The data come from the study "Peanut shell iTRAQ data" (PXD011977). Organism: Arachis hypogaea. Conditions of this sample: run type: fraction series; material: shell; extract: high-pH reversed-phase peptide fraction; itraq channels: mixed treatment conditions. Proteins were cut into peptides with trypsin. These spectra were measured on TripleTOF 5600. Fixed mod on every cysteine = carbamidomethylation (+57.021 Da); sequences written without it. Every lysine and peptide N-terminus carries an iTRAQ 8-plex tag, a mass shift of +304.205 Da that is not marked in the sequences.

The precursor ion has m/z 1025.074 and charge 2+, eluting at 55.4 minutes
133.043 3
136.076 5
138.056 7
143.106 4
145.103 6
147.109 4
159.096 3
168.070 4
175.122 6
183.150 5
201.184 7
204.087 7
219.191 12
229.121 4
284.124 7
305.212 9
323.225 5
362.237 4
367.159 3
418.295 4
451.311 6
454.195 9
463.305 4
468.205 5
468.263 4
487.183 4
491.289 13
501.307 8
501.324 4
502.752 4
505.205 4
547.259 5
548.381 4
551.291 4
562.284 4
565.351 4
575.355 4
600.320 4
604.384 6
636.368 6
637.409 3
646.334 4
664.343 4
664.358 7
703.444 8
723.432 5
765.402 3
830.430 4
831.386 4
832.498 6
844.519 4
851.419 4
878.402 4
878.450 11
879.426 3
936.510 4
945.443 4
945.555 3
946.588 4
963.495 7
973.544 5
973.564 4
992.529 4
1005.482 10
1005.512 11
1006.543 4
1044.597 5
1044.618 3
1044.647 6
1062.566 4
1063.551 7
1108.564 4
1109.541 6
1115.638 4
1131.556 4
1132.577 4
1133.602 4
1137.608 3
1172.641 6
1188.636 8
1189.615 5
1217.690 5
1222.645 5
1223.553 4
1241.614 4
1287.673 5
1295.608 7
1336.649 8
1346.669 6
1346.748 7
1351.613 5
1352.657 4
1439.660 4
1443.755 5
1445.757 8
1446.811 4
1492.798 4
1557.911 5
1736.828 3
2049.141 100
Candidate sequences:
  WLVEIVPEYDNIVR (very high, 99%)
PTMs: only the fixed ones; Chemical formula: C89[13C]7H149N22[15N]O26; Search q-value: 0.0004; Precursor neutral mass: 2048.133 Da; Order not fixed by the main ion series: P7-D10, N11-V13
What each peak is: {"y1": 175.122, "y4": 501.307, "y8": 1005.512, "y11": 1346.669, "y12": 1445.757, "b1": 491.289, "b2": 604.384, "b3": 703.444, "b4": 832.498, "b5": 945.555, "b6": 1044.647, "y10-H2O++": 600.320, "a1": 463.305, "p": 2049.141, "immonium Y": 136.076, "cleaved tag": 305.212}